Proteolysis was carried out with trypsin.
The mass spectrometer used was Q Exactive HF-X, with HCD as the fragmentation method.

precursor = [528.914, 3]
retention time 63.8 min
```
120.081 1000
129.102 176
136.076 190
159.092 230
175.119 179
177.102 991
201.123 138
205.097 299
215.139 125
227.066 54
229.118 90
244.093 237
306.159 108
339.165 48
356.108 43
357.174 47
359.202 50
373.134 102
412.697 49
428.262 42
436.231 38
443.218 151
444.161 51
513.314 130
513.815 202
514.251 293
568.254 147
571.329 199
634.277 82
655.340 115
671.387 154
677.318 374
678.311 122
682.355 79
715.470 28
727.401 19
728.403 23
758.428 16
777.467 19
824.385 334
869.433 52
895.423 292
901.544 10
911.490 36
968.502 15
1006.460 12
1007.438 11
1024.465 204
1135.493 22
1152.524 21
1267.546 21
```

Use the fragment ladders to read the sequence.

Precursor at m/z 528.914 and 3+, hence neutral mass 1583.720 Da.

y series from the C-terminal end, starting value H2O + H+ (19.018):
y1 175.119: +156.101 = R
y2 306.159: +131.040 = M
y3 443.218: +137.059 = H
y4 514.251: +71.033 = A
y5 677.318: +163.067 = Y
y6 824.385: +147.067 = F
y7 895.423: +71.038 = A
y8 1024.465: +129.042 = E
y9 1152.524: +128.059 = Q
y10 1267.546: +115.022 = D
Going from the last y ion to the whole peptide (MH+): 317.18 = an unassigned stretch

Together the steps give [317.18]DQEAFYAHMR, with each open stretch written as its mass.

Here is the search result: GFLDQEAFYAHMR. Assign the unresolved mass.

Gap 317.18 -> GFL (317.174)
Peptide mass: 1583.719 Da (calculated).

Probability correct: 99%
Peaks accounted for: [(120.08, "imm(F)"), (136.08, "imm(Y)"), (175.12, "y1"), (177.10, "a2"), (201.12, "internal LD-CO"), (205.10, "b2"), (229.12, "internal LD"), (244.09, "internal DQ"), (306.16, "y2"), (339.17, "y5++"), (357.17, "internal LDQ"), (373.13, "internal DQE"), (412.70, "y6++"), (443.22, "y3"), (514.25, "y4"), (568.25, "y9-NH3++"), (634.28, "y10++"), (677.32, "y5"), (824.39, "y6"), (895.42, "y7"), (1006.46, "y8-H2O"), (1007.44, "y8-NH3"), (1024.47, "y8"), (1135.49, "y9-NH3"), (1152.52, "y9"), (1267.55, "y10")]